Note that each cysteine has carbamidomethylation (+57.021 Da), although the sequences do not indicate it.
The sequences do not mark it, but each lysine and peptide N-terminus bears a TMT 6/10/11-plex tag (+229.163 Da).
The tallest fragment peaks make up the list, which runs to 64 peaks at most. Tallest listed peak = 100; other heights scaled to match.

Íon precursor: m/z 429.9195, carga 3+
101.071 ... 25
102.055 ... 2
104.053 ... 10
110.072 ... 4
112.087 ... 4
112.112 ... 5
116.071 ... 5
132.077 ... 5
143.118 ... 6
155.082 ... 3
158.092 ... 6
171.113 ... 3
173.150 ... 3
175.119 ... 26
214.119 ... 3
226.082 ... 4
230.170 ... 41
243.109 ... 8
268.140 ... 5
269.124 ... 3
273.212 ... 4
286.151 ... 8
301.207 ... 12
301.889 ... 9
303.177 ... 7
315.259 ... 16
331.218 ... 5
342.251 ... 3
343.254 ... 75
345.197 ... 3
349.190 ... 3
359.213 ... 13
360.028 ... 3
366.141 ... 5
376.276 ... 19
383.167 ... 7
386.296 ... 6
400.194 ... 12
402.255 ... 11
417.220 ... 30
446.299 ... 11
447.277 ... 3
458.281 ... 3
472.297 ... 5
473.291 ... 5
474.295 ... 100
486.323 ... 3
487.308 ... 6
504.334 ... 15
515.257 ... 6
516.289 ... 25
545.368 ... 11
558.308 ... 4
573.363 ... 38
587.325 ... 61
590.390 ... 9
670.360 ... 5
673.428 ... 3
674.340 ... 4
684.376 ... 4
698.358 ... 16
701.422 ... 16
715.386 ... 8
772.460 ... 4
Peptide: LMVQAVNQR (confidence 99%)
Modifications: only the fixed ones | Chemical formula: C52[13C]4H99N16[15N]O15S | Precursor mass error: +2.7 ppm | Backbone bonds with an ion: 8 of 8 | Residues whose order the peaks leave open: none
Matched peaks:
101.07  imm. Q
104.05  imm. M
112.09  imm. R-NH3
143.12  int. AV-CO
158.09  y(1)-NH3
171.11  int. AV
175.12  y(1)
214.12  int. VN
230.17  intact tag
243.11  int. NQ
286.15  y(2)-NH3
303.18  y(2)
315.26  a(1)
343.25  b(1)
400.19  y(3)-NH3
417.22  y(3)
446.30  a(2)
474.30  b(2)
516.29  y(4)
545.37  a(3)
573.36  b(3)
587.33  y(5)
673.43  a(4)
698.36  y(6)-NH3
701.42  b(4)
715.39  y(6)
772.46  b(5)

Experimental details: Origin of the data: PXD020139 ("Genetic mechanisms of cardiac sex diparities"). Source organism: Mus musculus. The protease here was trypsin. Tandem mass spectra were obtained on Q Exactive HF by means of HCD fragmentation.